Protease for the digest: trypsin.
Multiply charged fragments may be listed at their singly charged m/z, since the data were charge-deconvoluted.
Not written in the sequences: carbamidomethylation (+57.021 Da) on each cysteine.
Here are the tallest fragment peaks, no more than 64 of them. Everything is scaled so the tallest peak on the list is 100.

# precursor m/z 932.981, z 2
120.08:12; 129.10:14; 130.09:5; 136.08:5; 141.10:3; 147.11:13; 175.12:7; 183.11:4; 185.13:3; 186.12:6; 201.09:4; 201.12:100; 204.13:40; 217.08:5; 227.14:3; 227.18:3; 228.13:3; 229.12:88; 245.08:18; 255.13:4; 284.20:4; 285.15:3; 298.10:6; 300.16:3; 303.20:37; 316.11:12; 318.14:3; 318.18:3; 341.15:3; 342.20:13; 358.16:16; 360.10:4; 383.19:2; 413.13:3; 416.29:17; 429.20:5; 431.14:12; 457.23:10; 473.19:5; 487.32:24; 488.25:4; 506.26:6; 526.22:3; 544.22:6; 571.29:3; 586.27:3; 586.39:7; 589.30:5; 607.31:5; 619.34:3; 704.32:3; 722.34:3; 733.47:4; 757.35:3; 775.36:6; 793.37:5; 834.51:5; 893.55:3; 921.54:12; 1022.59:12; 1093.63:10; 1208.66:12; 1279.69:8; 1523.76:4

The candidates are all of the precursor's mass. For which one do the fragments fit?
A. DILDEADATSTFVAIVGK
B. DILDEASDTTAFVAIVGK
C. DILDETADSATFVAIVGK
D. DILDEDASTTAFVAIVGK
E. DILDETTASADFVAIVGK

Choice A, DILDEADATSTFVAIVGK. Looking at matched b and y ions, we get 17 for A, 14 for B, 14 for C, 14 for D and 13 for E.

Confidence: almost certain, 99%
Peak annotations:
mz,ion
147.11,y1 +K
204.13,y2 +G
303.20,y3 +V
416.29,y4 +I
487.32,y5 +A
586.39,y6 +V
834.51,y8 +TF
921.54,y9 +S
1022.59,y10 +T
1093.63,y11 +A
1208.66,y12 +D
1279.69,y13 +A
1523.76,y15 +DE
229.12,b2 +DI
342.20,b3 +L
457.23,b4 +D
586.27,b5 +E
129.10,y1-H2O
130.09,y1-NH3
186.12,y2-H2O
201.12,a2
185.13,AI internal
201.09,EA internal
217.08,DE-CO internal
227.18,IL internal
245.08,DE internal
284.20,VAI internal
298.10,DEA-H2O internal
316.11,DEA internal
318.18,FVA internal
358.16,LDE internal
429.20,LDEA internal
431.14,DEAD internal
120.08,imm(F)